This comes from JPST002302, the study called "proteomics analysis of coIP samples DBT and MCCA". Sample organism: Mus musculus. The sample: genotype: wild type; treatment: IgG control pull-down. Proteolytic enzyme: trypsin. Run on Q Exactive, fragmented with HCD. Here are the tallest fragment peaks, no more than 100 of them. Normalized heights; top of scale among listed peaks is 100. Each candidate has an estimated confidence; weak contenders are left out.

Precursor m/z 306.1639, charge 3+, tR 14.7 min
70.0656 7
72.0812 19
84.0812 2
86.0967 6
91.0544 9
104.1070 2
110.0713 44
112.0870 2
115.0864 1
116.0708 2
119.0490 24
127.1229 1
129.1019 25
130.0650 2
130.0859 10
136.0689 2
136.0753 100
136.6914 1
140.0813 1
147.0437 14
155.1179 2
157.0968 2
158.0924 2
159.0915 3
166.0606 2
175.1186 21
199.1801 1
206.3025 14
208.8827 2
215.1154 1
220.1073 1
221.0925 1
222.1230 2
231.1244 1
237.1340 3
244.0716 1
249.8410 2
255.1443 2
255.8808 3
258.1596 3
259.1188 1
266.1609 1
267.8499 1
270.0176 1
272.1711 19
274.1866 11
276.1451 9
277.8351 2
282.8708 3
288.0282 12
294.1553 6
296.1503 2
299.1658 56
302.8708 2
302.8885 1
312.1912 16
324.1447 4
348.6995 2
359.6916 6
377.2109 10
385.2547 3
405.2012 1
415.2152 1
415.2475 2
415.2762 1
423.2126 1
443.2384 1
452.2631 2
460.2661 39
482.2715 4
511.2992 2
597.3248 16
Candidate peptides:
1. YGVHWVR, probability 99%
Formula: C44H61N13O9 | Calculated monoisotopic mass: 915.4715 Da | Mass error: -1.8 ppm | Bonds covered: 6 of 6 | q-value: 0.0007 | Observed mass: 915.470 Da
Matched peaks: immonium V = 72.0812, immonium H = 110.0713, immonium R-NH3 = 112.0870, internal GV-CO = 129.1019, immonium Y = 136.0753, internal GV = 157.0968, y1-NH3 = 158.0924, immonium W = 159.0915, y1 = 175.1186, b4-H2O++ = 220.1073, b2 = 221.0925, y3-NH3++ = 222.1230, internal VH = 237.1340, y2 = 274.1866, internal GVH = 294.1553, internal HW-CO = 296.1503, y4++ = 299.1658, internal HW = 324.1447, y5++ = 348.6995, y6++ = 377.2109, internal VHW = 423.2126, y3-NH3 = 443.2384, y3 = 460.2661, y4 = 597.3248